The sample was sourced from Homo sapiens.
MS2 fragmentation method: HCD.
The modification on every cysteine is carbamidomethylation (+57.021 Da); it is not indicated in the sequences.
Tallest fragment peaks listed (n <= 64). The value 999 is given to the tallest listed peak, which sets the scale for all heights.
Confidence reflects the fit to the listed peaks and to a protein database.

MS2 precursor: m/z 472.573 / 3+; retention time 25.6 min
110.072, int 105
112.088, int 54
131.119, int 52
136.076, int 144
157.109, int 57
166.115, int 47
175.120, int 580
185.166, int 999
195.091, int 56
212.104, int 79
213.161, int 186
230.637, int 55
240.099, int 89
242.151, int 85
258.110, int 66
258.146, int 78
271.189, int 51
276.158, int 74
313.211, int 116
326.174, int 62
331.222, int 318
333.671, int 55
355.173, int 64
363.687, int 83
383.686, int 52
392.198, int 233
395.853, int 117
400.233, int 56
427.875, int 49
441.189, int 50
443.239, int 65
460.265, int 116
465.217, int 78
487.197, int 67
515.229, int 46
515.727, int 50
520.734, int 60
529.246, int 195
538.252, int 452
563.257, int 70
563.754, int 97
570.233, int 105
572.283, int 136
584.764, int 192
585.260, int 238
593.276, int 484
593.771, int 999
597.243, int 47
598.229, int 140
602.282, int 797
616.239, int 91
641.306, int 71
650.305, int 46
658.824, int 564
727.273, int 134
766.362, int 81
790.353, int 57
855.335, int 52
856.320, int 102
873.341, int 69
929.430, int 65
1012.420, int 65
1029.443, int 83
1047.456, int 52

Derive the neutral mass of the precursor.
Computed: 1414.697 Da. Method: (m/z − 1.00728) × 3.

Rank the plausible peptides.
1. VLQEYGHEERR | very strong

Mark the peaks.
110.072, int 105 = immonium H
112.088, int 54 = immonium R-NH3
131.119, int 52 = none
136.076, int 144 = immonium Y
157.109, int 57 = y1-H2O
166.115, int 47 = y2++
175.120, int 580 = y1
185.166, int 999 = a2
195.091, int 56 = none
212.104, int 79 = none
213.161, int 186 = b2
230.637, int 55 = y3++
240.099, int 89 = internal-QE-H2O
242.151, int 85 = internal-LQ
258.110, int 66 = internal-QE
258.146, int 78 = none
271.189, int 51 = none
276.158, int 74 = none
313.211, int 116 = y2-H2O
326.174, int 62 = none
331.222, int 318 = y2
333.671, int 55 = none
355.173, int 64 = y5-NH3++
363.687, int 83 = y5++
383.686, int 52 = y6-NH3++
392.198, int 233 = y6++
395.853, int 117 = none
400.233, int 56 = none
427.875, int 49 = none
441.189, int 50 = none
443.239, int 65 = y3-NH3
460.265, int 116 = y3
465.217, int 78 = y7-NH3++
487.197, int 67 = internal-EYGH
515.229, int 46 = none
515.727, int 50 = none
520.734, int 60 = none
529.246, int 195 = y8-H2O++
538.252, int 452 = y8++
563.257, int 70 = none
563.754, int 97 = none
570.233, int 105 = none
572.283, int 136 = y4-NH3
584.764, int 192 = none
585.260, int 238 = none
593.276, int 484 = y9-H2O++
593.771, int 999 = y9-NH3++
597.243, int 47 = none
598.229, int 140 = none
602.282, int 797 = y9++
616.239, int 91 = none
641.306, int 71 = none
650.305, int 46 = y10-NH3++
658.824, int 564 = y10++
727.273, int 134 = none
766.362, int 81 = y6-NH3
790.353, int 57 = none
855.335, int 52 = none
856.320, int 102 = none
873.341, int 69 = none
929.430, int 65 = y7-NH3
1012.420, int 65 = none
1029.443, int 83 = none
1047.456, int 52 = none